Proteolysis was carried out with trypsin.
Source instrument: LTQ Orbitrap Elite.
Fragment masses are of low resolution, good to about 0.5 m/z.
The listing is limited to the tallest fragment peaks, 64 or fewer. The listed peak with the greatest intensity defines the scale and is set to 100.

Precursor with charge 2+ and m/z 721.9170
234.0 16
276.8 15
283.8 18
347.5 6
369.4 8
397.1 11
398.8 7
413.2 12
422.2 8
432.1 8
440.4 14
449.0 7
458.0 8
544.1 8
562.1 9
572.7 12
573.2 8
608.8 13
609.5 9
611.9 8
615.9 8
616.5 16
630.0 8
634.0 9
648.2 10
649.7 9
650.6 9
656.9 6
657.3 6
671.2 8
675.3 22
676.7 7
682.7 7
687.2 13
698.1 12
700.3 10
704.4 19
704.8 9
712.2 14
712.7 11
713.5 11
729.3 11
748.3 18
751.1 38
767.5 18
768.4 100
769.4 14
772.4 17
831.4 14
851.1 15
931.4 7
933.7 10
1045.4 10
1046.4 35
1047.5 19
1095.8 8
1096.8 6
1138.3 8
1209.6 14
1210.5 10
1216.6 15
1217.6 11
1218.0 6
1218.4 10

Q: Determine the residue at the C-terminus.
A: K = lysine.

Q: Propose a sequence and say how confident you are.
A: LLGLDYPGGPLLSK
Conf.: secure, 99%

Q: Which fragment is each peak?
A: 234.0: y2 +SK, 671.2: y7, 768.4: y8 +P, 931.4: y9 +Y, 1046.4: y10 +D, 1216.6: y12 +GL, 608.8: y12++, 397.1: b4, 675.3: b6 +DY, 772.4: b7 +P, 1209.6: b12, 657.3: b6-H2O, 712.7: precursor-H2O++, 769.4: y8 isotope, 1047.5: y10 isotope, 1210.5: b12 isotope, 1217.6: y12 isotope

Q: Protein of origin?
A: tRNA N6-adenosine threonylcarbamoyltransferase (tsaD, Q8XBK3), residues 172 to 185.